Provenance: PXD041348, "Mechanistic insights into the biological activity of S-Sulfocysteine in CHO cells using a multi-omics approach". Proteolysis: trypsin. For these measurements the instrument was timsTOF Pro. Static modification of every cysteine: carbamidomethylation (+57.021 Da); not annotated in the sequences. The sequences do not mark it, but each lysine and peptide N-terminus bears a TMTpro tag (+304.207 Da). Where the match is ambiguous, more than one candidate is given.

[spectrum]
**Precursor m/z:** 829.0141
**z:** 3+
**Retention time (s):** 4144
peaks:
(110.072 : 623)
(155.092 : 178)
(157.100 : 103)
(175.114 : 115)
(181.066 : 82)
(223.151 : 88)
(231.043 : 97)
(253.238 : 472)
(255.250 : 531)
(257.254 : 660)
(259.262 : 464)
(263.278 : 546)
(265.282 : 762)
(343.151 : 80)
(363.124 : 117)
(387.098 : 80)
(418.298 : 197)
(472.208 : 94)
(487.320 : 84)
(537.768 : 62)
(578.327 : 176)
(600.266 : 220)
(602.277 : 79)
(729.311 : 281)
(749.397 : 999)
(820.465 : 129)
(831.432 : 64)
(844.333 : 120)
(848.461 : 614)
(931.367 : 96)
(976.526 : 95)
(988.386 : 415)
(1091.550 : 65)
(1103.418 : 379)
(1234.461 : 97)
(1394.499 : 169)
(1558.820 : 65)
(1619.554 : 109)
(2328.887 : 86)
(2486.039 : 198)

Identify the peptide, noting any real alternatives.
LCNGVQDCMDGSDEGAHCR - 99%

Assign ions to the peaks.
110.07: imm H
418.30: b1
472.21: y3
578.33: b2
600.27: y5
729.31: y6
749.40: b4
820.47: a5
831.43: b5-NH3
844.33: y7
848.46: b5
931.37: y8
976.53: b6
988.39: y9
1091.55: b7
1103.42: y10
1234.46: y11
1394.50: y12
1619.55: y14-H2O

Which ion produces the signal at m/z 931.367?
The peak at m/z 931.367 belongs to y8, i.e. the last 8 residues (SDEGAHCR), charge 1+.

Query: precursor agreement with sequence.
The theoretical value, m/z 829.0143, yields a relative error of -0.3 ppm.

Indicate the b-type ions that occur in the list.
b1, b2, b4, b5, b6 and b7.